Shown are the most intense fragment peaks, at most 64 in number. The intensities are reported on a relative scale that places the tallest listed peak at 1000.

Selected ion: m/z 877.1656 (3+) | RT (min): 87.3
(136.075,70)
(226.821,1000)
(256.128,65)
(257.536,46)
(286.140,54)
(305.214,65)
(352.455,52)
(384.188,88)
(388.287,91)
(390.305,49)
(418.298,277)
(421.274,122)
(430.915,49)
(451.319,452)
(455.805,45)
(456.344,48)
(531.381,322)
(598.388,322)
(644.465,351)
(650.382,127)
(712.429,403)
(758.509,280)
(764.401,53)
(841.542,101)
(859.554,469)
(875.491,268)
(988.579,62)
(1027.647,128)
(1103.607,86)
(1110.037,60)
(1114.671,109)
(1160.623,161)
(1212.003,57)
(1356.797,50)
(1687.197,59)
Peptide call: (tmtpro)-ILINTPASQGGIGDLYNFK(tmtpro), very high, 99%
Modified residues: a TMTpro tag on the N-terminus and a TMTpro tag on K19 | Calculated mass: 2628.4772 Da | Precursor mass error: -0.9 ppm | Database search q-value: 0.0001 | Measured neutral mass: 2628.475 Da | Order taken from the database: P6-A7, Q9-I12
Peak annotations:
(136.075,70) (Y immonium)
(226.821,1000) (unassigned)
(256.128,65) (internal PAS)
(257.536,46) (unassigned)
(286.140,54) (internal IGD)
(305.214,65) (intact tag)
(352.455,52) (unassigned)
(384.188,88) (internal NTPA)
(388.287,91) (unassigned)
(390.305,49) (a1+)
(418.298,277) (b1+)
(421.274,122) (unassigned)
(430.915,49) (unassigned)
(451.319,452) (y1+)
(455.805,45) (unassigned)
(456.344,48) (unassigned)
(531.381,322) (b2+)
(598.388,322) (y2+)
(644.465,351) (b3+)
(650.382,127) (unassigned)
(712.429,403) (y3+)
(758.509,280) (b4+)
(764.401,53) (unassigned)
(841.542,101) (b5-H2O+)
(859.554,469) (b5+)
(875.491,268) (y4+)
(988.579,62) (y5+)
(1027.647,128) (b7+)
(1103.607,86) (y6+)
(1110.037,60) (unassigned)
(1114.671,109) (b8+)
(1160.623,161) (y7+)
(1212.003,57) (unassigned)
(1356.797,50) (unassigned)
(1687.197,59) (unassigned)

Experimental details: Digestion: trypsin. Acquired on Orbitrap Fusion Lumos.